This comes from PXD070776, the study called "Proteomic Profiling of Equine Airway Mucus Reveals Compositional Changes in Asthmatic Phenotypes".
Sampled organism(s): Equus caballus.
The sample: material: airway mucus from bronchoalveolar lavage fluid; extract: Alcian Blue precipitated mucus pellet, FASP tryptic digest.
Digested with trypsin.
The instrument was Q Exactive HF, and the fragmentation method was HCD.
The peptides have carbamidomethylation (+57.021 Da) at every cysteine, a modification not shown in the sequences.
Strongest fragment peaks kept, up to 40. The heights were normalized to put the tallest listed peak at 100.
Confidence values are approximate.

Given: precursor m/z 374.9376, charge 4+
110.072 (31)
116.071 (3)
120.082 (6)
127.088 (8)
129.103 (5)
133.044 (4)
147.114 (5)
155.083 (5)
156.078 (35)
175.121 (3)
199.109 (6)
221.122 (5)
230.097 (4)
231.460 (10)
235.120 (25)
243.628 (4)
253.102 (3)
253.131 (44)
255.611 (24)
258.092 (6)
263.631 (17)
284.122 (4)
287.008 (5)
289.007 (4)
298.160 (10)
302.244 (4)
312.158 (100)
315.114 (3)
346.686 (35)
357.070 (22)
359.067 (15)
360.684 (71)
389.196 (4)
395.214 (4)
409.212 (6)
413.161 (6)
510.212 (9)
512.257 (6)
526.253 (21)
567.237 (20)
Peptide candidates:
  HPPHGPPPLGPCPH (prob. 99%)
Theoretical neutral mass: 1495.7143 Da | From protein: Histidine-rich glycoprotein (hrg, A0A915VF08) | Organism: Equus caballus | Measured neutral mass: 1495.721 Da | Cleavage: one end was not made by the enzyme | Stretches of unproven order: H1-P2, P3-G5
Assigned peaks: 110.07: immonium H, 127.09: internal GP-CO, 133.04: immonium C(cam), 155.08: internal GP, 156.08: y1+, 230.10: internal PC-CO, 235.12: b2+, 253.13: y2+, 255.61: y4++, 258.09: internal PC, 263.63: b5++, 284.12: y5++, 312.16: b6++, 315.11: internal GPC, 360.68: b7++, 389.20: internal PPHG, 409.21: b8++, 413.16: y3+, 510.21: y4+, 526.25: b5+, 567.24: y5+